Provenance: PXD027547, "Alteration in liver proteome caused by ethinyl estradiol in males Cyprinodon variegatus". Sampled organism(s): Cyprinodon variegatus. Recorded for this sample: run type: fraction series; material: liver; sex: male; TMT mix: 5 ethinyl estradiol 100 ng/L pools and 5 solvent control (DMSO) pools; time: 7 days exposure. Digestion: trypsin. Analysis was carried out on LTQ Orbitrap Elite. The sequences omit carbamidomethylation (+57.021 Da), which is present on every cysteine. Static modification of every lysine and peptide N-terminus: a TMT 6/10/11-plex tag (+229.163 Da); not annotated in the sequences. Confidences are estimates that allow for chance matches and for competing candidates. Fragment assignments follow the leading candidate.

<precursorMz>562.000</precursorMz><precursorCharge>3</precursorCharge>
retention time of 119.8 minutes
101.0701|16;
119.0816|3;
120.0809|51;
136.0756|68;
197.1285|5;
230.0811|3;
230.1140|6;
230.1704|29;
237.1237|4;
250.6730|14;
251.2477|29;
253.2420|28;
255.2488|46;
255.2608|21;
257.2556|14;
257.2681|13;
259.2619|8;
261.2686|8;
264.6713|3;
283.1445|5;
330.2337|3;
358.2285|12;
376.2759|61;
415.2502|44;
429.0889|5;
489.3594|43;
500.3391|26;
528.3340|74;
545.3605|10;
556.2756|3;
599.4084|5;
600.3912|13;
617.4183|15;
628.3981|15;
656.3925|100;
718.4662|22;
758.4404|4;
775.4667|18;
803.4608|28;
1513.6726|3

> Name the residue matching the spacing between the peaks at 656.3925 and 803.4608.
The gap is 147.0683, which matches phenylalanine (F), residue mass 147.0684.

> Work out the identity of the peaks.
* 376.2759 = y1 +K
* 489.3594 = y2 +I
* 617.4183 = y3 +Q
* 718.4662 = y4 +T
* 358.2285 = b1 +Q
* 415.2502 = b2 +G
* 528.3340 = b3 +I
* 656.3925 = b4 +Q
* 803.4608 = b5 +F
* 599.4084 = y3-18
* 600.3912 = y3-17
* 330.2337 = a1
* 500.3391 = a3
* 628.3981 = a4
* 775.4667 = a5
* 230.1140 = int TQ
* 101.0701 = imm(Q)
* 120.0809 = imm(F)
* 136.0756 = imm(Y)
* 230.1704 = intact tag

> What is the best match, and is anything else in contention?
#1 QGIQFYTQIK (confidence 99%)